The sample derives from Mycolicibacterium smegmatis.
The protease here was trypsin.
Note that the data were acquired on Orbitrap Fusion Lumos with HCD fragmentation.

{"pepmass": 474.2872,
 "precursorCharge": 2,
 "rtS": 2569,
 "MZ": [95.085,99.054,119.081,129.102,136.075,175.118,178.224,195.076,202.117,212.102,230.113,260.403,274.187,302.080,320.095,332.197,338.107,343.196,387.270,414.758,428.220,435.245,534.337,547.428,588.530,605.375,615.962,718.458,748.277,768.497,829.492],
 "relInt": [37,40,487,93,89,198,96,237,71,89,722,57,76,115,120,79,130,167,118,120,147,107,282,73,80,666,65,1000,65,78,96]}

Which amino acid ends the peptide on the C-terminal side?
Arginine [R].

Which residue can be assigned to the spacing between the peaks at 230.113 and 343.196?
The residue matching the gap of 113.083 is leucine or isoleucine (L/I), residue mass 113.084.

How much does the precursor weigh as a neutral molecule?
In daltons, 946.560, from (m/z − 1.00728) × 2.

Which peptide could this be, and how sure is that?
TQLAFLVR [0.99]

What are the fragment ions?
175.118 = y1 | 202.117 = a2 | 212.102 = b2-H2O | 230.113 = b2 | 274.187 = y2 | 332.197 = int(LAF) | 343.196 = b3 | 387.270 = y3 | 534.337 = y4 | 605.375 = y5 | 718.458 = y6 | 829.492 = y7-NH3

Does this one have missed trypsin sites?
There are none.

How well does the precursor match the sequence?
The theoretical value, m/z 474.2873, yields a relative error of -0.2 ppm.

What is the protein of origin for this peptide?
Xaa-Pro dipeptidyl-peptidase C-terminal domain-containing protein (MSMEI_5144, I7FRY2), residues 323 to 330 (shared; other genes: 1).